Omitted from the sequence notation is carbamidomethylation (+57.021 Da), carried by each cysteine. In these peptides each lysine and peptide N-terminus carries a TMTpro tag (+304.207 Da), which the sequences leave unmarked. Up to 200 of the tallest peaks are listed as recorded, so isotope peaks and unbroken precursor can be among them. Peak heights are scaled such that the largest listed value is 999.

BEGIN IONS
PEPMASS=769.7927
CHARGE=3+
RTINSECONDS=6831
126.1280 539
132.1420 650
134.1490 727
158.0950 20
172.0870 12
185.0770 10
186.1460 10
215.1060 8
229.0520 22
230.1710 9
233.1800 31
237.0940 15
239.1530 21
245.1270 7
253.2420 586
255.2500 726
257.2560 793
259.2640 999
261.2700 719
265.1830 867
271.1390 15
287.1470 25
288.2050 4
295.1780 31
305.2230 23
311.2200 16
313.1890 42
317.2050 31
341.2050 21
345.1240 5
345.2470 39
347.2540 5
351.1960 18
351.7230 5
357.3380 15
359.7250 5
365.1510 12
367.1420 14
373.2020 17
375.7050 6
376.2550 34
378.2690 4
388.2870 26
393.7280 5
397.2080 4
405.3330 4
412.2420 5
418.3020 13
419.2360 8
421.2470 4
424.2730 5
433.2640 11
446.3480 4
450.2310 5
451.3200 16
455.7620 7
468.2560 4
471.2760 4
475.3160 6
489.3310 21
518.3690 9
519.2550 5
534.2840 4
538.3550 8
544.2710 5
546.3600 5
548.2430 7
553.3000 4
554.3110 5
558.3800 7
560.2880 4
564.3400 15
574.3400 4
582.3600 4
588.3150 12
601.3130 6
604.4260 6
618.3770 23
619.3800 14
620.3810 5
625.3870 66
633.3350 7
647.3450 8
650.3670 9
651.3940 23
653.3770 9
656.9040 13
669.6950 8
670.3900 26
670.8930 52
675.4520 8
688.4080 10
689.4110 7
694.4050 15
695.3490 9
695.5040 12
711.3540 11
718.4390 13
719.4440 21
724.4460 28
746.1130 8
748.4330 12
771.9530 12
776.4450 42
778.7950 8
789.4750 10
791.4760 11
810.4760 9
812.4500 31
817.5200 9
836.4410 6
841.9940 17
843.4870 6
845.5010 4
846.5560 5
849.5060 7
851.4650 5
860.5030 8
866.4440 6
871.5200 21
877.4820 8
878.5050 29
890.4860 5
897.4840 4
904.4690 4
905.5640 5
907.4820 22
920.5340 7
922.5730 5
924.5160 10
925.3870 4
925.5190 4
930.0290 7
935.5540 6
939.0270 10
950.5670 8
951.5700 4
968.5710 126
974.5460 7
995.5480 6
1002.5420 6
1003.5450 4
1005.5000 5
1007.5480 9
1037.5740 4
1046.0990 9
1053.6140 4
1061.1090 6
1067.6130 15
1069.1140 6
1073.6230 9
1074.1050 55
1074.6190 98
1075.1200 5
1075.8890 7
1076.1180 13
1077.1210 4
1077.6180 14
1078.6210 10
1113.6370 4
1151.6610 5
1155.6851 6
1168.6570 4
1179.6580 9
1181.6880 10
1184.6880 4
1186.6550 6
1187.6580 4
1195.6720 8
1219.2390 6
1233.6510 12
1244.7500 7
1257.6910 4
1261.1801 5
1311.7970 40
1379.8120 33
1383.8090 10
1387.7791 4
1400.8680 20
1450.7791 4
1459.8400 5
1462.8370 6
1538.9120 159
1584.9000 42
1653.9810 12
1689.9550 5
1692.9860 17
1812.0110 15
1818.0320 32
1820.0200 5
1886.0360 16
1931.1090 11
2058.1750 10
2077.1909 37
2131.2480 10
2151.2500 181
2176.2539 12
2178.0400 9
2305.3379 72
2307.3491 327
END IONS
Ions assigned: [(451.3200, "y1 +K"), (538.3550, "y2 +S"), (625.3870, "y3 +S"), (313.1890, "y3^2"), (724.4460, "y4 +V"), (871.5200, "y5 +F"), (968.5710, "y6 +P"), (1400.8680, "y7 +K"), (1689.9550, "y10 +ASM"), (845.5010, "y10^2"), (376.2550, "b1 +A"), (489.3310, "b2 +L"), (618.3770, "b3 +E"), (776.4450, "b5 +AS"), (907.4820, "b6 +M"), (670.3900, "b7^2 +K"), (841.9940, "b10^2 +PFV"), (950.5670, "y6-H2O"), (2307.3491, "p"), (126.1280, "reporter ion"), (132.1420, "reporter ion"), (134.1490, "reporter ion"), (619.3800, "b3 M+1"), (620.3810, "b3 M+2"), (951.5700, "y6-H2O M+1")]
Assignment: ALEASMKPFVSSK
How sure: 0.90
Chemical formula: C86[13C]21H178N18[15N]6O28S | Monoisotopic mass: 2306.3490 Da | Precursor error: +3.2 ppm | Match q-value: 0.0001 | From protein: Enoyl-[acyl-carrier-protein] reductase, mitochondrial (Mecr, G3H1X7) | Taxon: Cricetulus griseus | Precursor neutral mass: 2306.356 Da | Residues the ladder does not order: A4-S5

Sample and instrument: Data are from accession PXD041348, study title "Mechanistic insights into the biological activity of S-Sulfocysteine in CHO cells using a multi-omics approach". The analysed material came from Cricetulus griseus. Recorded for this sample: run type: fraction series; strain: CHO-K1 GS; material: cells; extract: tryptic peptides, high pH reversed-phase fraction; fraction: fraction 4. Proteins were cut into peptides with trypsin. The mass spectrometer was timsTOF Pro.